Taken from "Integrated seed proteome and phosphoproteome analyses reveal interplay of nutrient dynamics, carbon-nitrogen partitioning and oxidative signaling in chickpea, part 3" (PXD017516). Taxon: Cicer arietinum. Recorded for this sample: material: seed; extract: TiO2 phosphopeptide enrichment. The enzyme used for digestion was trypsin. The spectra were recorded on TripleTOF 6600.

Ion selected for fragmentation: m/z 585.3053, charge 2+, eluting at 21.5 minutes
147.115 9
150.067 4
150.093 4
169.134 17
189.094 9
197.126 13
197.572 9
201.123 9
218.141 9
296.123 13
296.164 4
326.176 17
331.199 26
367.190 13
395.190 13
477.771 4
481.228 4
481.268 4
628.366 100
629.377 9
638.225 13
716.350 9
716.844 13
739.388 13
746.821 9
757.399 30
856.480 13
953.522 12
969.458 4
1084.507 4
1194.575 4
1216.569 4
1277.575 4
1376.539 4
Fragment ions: 147.115 y1 +K, 331.199 y3 +PS, 628.366 y6 +PSL, 757.399 y7 +E, 856.480 y8 +V, 953.522 y9 +P, 739.388 y7-H2O, 296.123 b3-H2O, 395.190 b4-H2O, 201.123 internal SL
Interpretation: ESPVEPSLPSK [99%]
Chemical formula: C51H84N12O19 | Intensity explained: 56% | Bond coverage: 6 of 10 | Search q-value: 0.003 | Protein match: Long chain acyl-CoA synthetase 8 (LOC101499496, A0A1S2YCH0) | Organism: Cicer arietinum | Residues whose order the peaks leave open: E1-S2, P6-L8, P9-S10